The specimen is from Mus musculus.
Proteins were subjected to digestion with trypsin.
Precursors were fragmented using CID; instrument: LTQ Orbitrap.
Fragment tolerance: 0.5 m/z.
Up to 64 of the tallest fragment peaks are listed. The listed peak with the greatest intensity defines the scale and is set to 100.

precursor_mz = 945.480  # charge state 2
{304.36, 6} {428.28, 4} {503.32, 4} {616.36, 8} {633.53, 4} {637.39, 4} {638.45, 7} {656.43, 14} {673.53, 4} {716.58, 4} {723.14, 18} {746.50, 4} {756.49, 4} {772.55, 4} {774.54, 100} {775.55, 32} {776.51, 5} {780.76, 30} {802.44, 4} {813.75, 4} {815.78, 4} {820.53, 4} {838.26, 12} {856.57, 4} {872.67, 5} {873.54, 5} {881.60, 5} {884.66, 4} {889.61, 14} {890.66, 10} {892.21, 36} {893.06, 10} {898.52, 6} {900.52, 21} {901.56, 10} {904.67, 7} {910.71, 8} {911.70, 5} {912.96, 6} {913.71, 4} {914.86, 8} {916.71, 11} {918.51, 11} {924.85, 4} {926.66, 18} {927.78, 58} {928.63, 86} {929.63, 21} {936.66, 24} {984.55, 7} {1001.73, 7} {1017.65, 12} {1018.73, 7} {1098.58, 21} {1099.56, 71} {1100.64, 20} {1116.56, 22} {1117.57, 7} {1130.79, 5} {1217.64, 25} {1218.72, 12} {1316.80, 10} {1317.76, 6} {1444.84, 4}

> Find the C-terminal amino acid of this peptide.
Lysine, written K.

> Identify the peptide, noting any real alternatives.
QSDDKVSLQDPSALATSK (prob. 99%)

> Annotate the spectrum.
ion	m/z
y8	774.54
y9	889.61
y10	1017.65
y11	1130.79
y12	1217.64
y13	1316.80
y14	1444.84
y14++	723.14
y15++	780.76
y16++	838.26
y17++	881.60
b6	673.53
b8	873.54
b10	1116.56
y8-H2O	756.49
b4-H2O	428.28
b6-NH3	656.43
b8-NH3	856.57
b9-NH3	984.55
b10-H2O	1098.58
b10-NH3	1099.56
prec-H2O++	936.66
y8 isotope	775.55
y9 isotope	890.66
y10 isotope	1018.73
b10-NH3 isotope	1100.64
b10 isotope	1117.57
y12 isotope	1218.72
y13 isotope	1317.76